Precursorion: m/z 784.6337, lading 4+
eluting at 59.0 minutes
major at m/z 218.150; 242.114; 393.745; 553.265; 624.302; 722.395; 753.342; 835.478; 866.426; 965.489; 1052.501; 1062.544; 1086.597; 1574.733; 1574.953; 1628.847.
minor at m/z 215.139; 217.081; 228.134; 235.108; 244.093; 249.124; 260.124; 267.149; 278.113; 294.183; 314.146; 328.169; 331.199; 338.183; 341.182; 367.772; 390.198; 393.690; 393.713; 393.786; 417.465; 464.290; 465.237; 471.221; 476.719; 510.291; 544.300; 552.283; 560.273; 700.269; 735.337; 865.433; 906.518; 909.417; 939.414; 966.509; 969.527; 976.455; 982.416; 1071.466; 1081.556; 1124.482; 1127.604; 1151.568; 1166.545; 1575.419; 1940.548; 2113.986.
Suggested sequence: EDDDSSKKGTLEDQIVQANPVLEAYGN[+0.9840]AK
Est. probability: 85%
Runners-up: something unlisted, 15%
Molecular formula: C132H211N35O53; Calculated mass: 3134.4891 Da; Intensity explained: 36%; Bonds covered: 8 of 28; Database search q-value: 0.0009; Residues the ladder does not order: E1-N19, G26-N27, A28-K29
Peak annotations: y_2 218.150, y_4 390.198, y_5 553.265, y_6 624.302, y_7 753.342, y_8 866.426, y_9 965.489, y_10 1062.544, y_7-H2O 735.337, a_2 217.081, int(GN[+0.9840]A) 244.093, int(QAN) 314.146, int(PVLEA) 510.291

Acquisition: The biological source of the sample is Schistosoma mansoni. The sample: material: esophageal fragment; time: adult, 45 days after mouse infection. Enzymatic digestion was performed using trypsin.